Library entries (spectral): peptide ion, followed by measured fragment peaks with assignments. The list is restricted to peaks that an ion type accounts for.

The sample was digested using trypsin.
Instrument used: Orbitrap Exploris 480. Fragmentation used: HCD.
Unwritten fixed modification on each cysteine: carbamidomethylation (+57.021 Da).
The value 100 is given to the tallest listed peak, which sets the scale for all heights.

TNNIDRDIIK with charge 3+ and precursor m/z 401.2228
129.1021 : 85 "y1-18"
130.0863 : 67 "y1-17"
147.1127 : 100 "y1"
187.1445 : 7 "y3^2+"
188.1028 : 9 "a2"
198.0873 : 11 "b2-18"
199.0714 : 10 "b2-17"
216.0976 : 40 "b2"
260.1970 : 26 "y2"
322.7071 : 11 "y5^2+"
373.2798 : 12 "y3"
380.2211 : 30 "y6^2+"
436.7631 : 20 "y7^2+"
485.2722 : 8 "y8-17^2+"
493.7847 : 55 "y8^2+"
500.2430 : 8 "int(IDRD)"
542.2946 : 38 "y9-17^2+"
550.8069 : 48 "y9^2+"
759.4348 : 16 "y6"
829.3844 : 8 "b7"
872.5206 : 7 "y7"
Certainty: confident

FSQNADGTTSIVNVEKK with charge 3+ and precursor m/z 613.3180
101.0709 : 23 "imm Q"
120.0807 : 100 "imm F"
129.1021 : 16 "y1-18"
147.1127 : 11 "y1"
207.1130 : 22 "a2"
235.1070 : 10 "b2"
275.2076 : 10 "y2"
404.2500 : 7 "y3"
588.3330 : 9 "y11^2+"
617.3682 : 14 "y5"
645.8479 : 13 "y12^2+"
681.3696 : 11 "y13^2+"
716.4321 : 25 "y6"
738.3904 : 21 "y14^2+"
793.9097 : 15 "y15-17^2+"
845.9341 : 12 "y16^2+"
916.5506 : 16 "y8"
1017.5906 : 12 "y9"
1175.6545 : 7 "y11"
1290.6912 : 7 "y12"
Certainty: fairly confident